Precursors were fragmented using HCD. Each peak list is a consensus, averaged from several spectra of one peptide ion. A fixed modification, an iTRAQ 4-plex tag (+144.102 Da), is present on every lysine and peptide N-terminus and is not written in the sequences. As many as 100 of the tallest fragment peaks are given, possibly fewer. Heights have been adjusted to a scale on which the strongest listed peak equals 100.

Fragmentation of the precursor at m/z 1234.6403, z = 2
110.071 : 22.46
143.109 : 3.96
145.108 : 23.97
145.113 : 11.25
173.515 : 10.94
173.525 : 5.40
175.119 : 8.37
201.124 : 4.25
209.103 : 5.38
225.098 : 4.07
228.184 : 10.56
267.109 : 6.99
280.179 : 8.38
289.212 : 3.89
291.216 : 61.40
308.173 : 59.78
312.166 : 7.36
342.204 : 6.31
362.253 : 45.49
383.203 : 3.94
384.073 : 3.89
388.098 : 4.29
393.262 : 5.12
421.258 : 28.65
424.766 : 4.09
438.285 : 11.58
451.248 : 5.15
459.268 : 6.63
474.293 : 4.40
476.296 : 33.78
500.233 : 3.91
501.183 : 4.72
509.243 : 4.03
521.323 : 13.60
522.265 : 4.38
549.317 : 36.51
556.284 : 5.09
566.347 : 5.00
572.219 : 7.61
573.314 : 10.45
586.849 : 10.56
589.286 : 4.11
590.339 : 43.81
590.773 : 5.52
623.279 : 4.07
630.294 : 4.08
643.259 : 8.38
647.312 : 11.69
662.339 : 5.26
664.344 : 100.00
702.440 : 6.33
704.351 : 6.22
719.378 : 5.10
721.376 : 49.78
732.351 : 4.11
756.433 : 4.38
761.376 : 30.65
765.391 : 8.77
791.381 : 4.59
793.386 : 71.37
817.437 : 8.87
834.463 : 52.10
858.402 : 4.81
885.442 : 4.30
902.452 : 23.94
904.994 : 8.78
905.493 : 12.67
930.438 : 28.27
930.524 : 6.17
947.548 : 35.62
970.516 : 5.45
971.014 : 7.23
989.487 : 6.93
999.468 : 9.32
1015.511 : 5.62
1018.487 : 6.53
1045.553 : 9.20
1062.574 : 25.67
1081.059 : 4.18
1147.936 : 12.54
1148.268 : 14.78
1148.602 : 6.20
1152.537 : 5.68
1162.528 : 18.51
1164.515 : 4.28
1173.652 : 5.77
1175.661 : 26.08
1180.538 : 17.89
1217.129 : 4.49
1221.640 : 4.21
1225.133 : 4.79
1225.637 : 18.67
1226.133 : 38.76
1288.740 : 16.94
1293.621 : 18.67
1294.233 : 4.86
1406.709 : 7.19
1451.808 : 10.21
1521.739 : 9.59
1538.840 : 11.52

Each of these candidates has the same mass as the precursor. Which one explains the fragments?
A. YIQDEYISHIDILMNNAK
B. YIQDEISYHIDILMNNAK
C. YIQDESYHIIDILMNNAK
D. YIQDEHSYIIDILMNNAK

Selected: D, YIQDEHSYIIDILMNNAK.

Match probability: 99%
Ion assignments: 664.344 -> b4; 793.386 -> b5; 291.216 -> y1; 308.173 -> b1; 834.463 -> y6; 721.376 -> y5; 362.253 -> y2; 590.339 -> y4; 1226.133 -> precursor-NH3²⁺; 549.317 -> b3; 947.548 -> y7; 476.296 -> y3; 761.376 -> b11²⁺; 421.258 -> b2; 930.438 -> b6; 1175.661 -> y9; 1062.574 -> y8; 145.108 -> cleaved tag; 902.452 -> a6; 110.071 -> H immonium; 1225.637 -> precursor-H2O²⁺; 1293.621 -> b9; 1162.528 -> b8-H2O; 1180.538 -> b8; 1288.740 -> y10; 521.323 -> a3; 647.312 -> b9²⁺; 1538.840 -> y12; 573.314 -> y4-NH3; 1451.808 -> y11; 1521.739 -> b11; 999.468 -> b7-H2O; 1045.553 -> y8-NH3; 817.437 -> y6-NH3; 765.391 -> a5; 280.179 -> a1; 1406.709 -> b10; 267.109 -> int EH; 459.268 -> y3-NH3; 342.204 -> int IID; 704.351 -> y5-NH3; 930.524 -> y7-NH3; 1152.537 -> a8; 1015.511 -> y16-H2O²⁺; 393.262 -> a2; 1081.059 -> y17²⁺; 225.098 -> int HS